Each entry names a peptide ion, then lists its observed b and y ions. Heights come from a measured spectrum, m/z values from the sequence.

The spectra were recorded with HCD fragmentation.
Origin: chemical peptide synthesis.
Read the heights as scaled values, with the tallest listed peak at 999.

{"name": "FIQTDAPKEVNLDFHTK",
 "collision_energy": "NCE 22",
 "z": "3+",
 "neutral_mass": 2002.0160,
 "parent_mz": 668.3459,
 "mzs": [261.160, 389.218, 490.266, 532.288, 565.298, 605.293, 647.315, 664.354, 676.330, 699.872, 757.386, 760.399, 807.910, 871.939, 874.442, 878.439, 928.481],
 "intensities": [326, 163, 41, 41, 20, 41, 41, 122, 20, 143, 204, 20, 571, 999, 41, 41, 41],
 "label": ["b2", "b3", "b4", "y4", "b10^2", "b5", "y5", "y11^2", "b6", "y12^2", "y13^2", "y6", "y14^2", "y15^2", "y7", "b15^2", "y16^2"]}

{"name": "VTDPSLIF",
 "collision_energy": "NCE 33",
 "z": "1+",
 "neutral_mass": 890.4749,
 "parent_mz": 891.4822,
 "mzs": [201.123, 279.170, 316.150, 413.203, 500.235, 576.339, 613.319, 726.403],
 "intensities": [160, 90, 280, 380, 290, 400, 999, 480],
 "label": ["b2", "y2", "b3", "b4", "b5", "y5", "b6", "b7"]}

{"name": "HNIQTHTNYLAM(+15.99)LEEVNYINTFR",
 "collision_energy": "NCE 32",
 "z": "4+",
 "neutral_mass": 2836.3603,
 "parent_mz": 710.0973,
 "mzs": [175.119, 252.109, 322.187, 365.193, 407.216, 408.204, 416.707, 423.235, 431.883, 473.728, 480.894, 493.252, 537.278, 555.260, 561.603, 594.299, 604.618, 611.802, 647.320, 650.362, 699.357, 720.838, 730.009, 731.358, 777.380, 813.425, 832.406, 841.901, 906.423, 927.468, 946.449, 955.957, 1012.978, 1026.537, 1109.512, 1155.579, 1222.596, 1284.622, 1293.633, 1397.706],
 "intensities": [80, 80, 60, 30, 20, 20, 20, 80, 50, 90, 110, 30, 390, 450, 10, 20, 10, 400, 999, 480, 20, 909, 20, 50, 160, 340, 30, 170, 190, 579, 20, 20, 30, 160, 40, 160, 50, 30, 50, 10],
 "label": ["y1", "b2", "y2", "b3", "y6^2", "b10^3", "b7^2", "y3", "b11^3", "b8^2", "b12^3", "b4", "y4", "b9^2", "b14^3", "b5", "b15^3", "b10^2", "b11^2", "y5", "y11^2", "b12^2", "b18^3", "b6", "b13^2", "y6", "b7", "b14^2", "b15^2", "y7", "b8", "b16^2", "b17^2", "y8", "b9", "y9", "b10", "y10", "b11", "y11"]}

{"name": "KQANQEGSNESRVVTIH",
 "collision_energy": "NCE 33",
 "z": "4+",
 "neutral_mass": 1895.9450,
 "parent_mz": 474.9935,
 "mzs": [110.071, 156.077, 221.624, 257.161, 269.161, 285.653, 328.198, 370.208, 406.243, 442.241, 470.764, 527.786, 570.299, 571.302, 590.291, 599.812, 664.334, 811.478],
 "intensities": [370, 999, 30, 30, 90, 20, 80, 50, 80, 70, 60, 90, 80, 90, 20, 370, 50, 10],
 "label": ["imm. H", "y1", "b4^2", "b2", "y2", "b5^2", "b3", "y3", "y7^2", "b4", "y8^2", "y9^2", "b5", "y10^2", "y16^3", "y11^2", "y12^2", "y7"]}

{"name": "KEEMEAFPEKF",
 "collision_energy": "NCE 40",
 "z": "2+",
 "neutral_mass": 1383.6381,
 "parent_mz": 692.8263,
 "mzs": [166.086, 258.145, 294.181, 387.187, 423.224, 518.228, 520.277, 647.271, 667.345, 718.308, 865.376],
 "intensities": [154, 269, 999, 154, 115, 77, 423, 115, 77, 192, 154],
 "label": ["y1", "b2", "y2", "b3", "y3", "b4", "y4", "b5", "y5", "b6", "b7"]}

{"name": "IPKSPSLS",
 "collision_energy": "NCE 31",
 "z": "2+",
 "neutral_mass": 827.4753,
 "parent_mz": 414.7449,
 "mzs": [106.050, 211.144, 219.134, 305.682, 339.239, 358.203, 403.219, 426.271, 490.251, 610.356, 618.346, 715.398, 723.440],
 "intensities": [440, 80, 160, 230, 100, 649, 490, 150, 260, 709, 280, 999, 80],
 "label": ["y1", "b2", "y2", "b6^2", "b3", "y7^2", "y4", "b4", "y5", "b6", "y6", "y7", "b7"]}

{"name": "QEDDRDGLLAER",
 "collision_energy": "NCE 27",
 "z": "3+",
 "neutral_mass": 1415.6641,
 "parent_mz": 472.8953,
 "mzs": [175.119, 188.103, 244.645, 258.108, 301.187, 304.162, 322.635, 375.199, 465.262, 488.283, 522.775, 557.262, 580.289, 601.367, 621.784, 644.810, 658.388, 773.415, 816.312, 929.396],
 "intensities": [170, 30, 190, 30, 10, 150, 30, 999, 180, 969, 420, 10, 689, 50, 10, 300, 80, 30, 10, 20],
 "label": ["y1", "y3^2", "y4^2", "b2", "y5^2", "y2", "b5^2", "y3", "y8^2", "y4", "y9^2", "b10^2", "y10^2", "y5", "b11^2", "y11^2", "y6", "y7", "b7", "b8"]}

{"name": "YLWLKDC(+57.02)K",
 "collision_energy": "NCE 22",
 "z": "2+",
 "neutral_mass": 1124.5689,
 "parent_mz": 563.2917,
 "mzs": [277.155, 307.143, 425.218, 663.349, 819.440, 849.429],
 "intensities": [500, 999, 749, 250, 749, 749],
 "label": ["b2", "y2", "y6^2", "y5", "b6", "y6"]}

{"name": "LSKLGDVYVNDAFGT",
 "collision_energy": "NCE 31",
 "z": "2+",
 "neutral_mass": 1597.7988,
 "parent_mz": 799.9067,
 "mzs": [120.066, 177.087, 201.123, 324.155, 329.218, 357.213, 395.193, 438.745, 442.302, 488.279, 499.324, 545.301, 602.814, 614.351, 638.333, 713.419, 723.331, 740.378, 876.483, 975.551, 1089.594, 1204.621, 1275.658, 1422.726],
 "intensities": [604, 674, 418, 627, 256, 139, 93, 139, 465, 116, 116, 93, 883, 581, 139, 976, 116, 186, 929, 604, 163, 372, 999, 163],
 "label": ["y1", "y2", "b2", "y3", "b3", "b7^2", "y4", "b8^2", "b4", "b9^2", "b5", "b10^2", "b11^2", "b6", "b12^2", "b7", "y7", "b14^2", "b8", "b9", "b10", "b11", "b12", "b13"]}

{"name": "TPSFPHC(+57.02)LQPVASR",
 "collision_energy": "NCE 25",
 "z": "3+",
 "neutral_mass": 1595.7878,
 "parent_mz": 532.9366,
 "mzs": [199.108, 265.158, 286.140, 329.188, 333.188, 414.179, 432.257, 433.208, 465.745, 470.721, 529.309, 534.274, 534.750, 582.801, 656.335, 657.368, 667.320, 699.851, 748.377, 770.452, 827.350, 930.483, 940.435, 1068.493],
 "intensities": [140, 190, 30, 10, 70, 140, 40, 30, 30, 130, 999, 80, 390, 370, 100, 150, 30, 549, 190, 70, 10, 70, 60, 70],
 "label": ["b2", "y5^2", "b3", "y6^2", "y3", "b7^2", "y4", "b4", "y8^2", "b8^2", "y5", "y9^2", "b9^2", "y10^2", "y11^2", "y6", "b6", "y12^2", "y13^2", "y7", "b7", "y8", "b8", "b9"]}